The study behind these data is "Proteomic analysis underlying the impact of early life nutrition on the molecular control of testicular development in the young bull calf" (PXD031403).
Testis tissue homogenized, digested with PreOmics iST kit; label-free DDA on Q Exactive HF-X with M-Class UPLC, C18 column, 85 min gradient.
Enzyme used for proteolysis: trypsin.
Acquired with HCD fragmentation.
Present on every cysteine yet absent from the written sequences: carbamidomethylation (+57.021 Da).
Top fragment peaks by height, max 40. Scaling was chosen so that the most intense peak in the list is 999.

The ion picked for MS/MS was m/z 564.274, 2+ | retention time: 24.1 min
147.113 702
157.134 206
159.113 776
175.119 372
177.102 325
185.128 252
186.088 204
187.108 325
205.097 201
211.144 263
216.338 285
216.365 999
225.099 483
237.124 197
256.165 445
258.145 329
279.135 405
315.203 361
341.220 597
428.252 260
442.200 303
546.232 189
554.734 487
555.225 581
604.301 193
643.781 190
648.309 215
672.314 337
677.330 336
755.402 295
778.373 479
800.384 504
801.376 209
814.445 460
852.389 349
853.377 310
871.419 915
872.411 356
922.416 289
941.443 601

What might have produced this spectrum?
SVYTCTTPAK (almost certain, 99%)

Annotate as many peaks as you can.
[(147.113, "y1"), (159.113, "a2"), (187.108, "b2"), (315.203, "y3"), (677.330, "y6"), (778.373, "y7"), (941.443, "y8")]

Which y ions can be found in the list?
y1, y3, y6, y7 and y8.